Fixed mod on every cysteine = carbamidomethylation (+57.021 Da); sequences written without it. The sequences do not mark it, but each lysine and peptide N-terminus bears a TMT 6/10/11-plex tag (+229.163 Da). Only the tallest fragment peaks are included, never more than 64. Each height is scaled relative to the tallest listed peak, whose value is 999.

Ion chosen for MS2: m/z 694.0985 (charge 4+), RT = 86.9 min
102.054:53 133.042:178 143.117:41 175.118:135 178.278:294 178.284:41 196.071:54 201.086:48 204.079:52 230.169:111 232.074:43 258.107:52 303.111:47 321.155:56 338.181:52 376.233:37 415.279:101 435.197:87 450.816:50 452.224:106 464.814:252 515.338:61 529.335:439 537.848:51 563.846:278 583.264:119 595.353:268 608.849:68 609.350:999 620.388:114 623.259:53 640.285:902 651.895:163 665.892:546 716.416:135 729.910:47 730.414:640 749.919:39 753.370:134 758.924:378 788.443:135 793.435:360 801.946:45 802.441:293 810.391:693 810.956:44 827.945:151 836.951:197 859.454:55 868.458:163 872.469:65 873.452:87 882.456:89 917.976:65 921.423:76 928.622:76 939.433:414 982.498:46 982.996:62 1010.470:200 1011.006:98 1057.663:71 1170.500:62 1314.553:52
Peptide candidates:
* EKLVECLEGSCAEGLGMNYR (98%)
Molecular formula: C111[13C]8H195N29[15N]2O38S3
Calculated monoisotopic mass: 2772.3651 Da
Precursor mass error: -0.1 ppm
Intensity explained: 77%
Source protein: Prothrombin (F2, A0A8C0SEK6)
Position in protein: 97-116
Observed mass: 2772.365 Da
Fragment ions: 609.350: b6++ | 640.285: y5+ | 810.391: y7+ | 730.414: b8++ | 665.892: b7++ | 529.335: b5++ | 939.433: y8+ | 758.924: b9++ | 793.435: b10-H2O++ | 802.441: b10++ | 464.814: b4++ | 1010.470: y9+ | 133.042: immonium C(cam) | 175.118: y1+ | 753.370: y6+ | 583.264: y4+ | 230.169: whole tag | 452.224: y3+ | 415.279: b3++ | 1011.006: b14++ | 882.456: b11++ | 873.452: b11-H2O++ | 435.197: y3-NH3+ | 928.622: b4+ | 921.423: y8-H2O+ | 1057.663: b5+ | 917.976: b12++ | 982.996: b13++ isotope | 1170.500: y10+ | 321.155: y2-NH3+ | 102.054: immonium E | 623.259: y5-NH3+ | 204.079: int. CA-CO | 258.107: int. AEG | 338.181: y2+ | 1314.553: y12+ | 201.086: int. AE | 303.111: int. GMN | 982.498: b13++ | 232.074: int. CA | 749.919: b9-H2O++

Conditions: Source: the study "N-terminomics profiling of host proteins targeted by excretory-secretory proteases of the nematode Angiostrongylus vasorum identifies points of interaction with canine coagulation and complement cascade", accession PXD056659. Species in the dataset: Canis lupus familiaris and Angiostrongylus vasorum. Experimental condition: material: plasma (citrate); health: healthy; tmt channels: Angiostrongylus vasorum ESP-treated and PBS control, 5 dogs each; extract: post-polymer N-terminal peptides (TAILS). Proteolysis was carried out with trypsin. MS/MS on Orbitrap Fusion Lumos, fragmentation by HCD.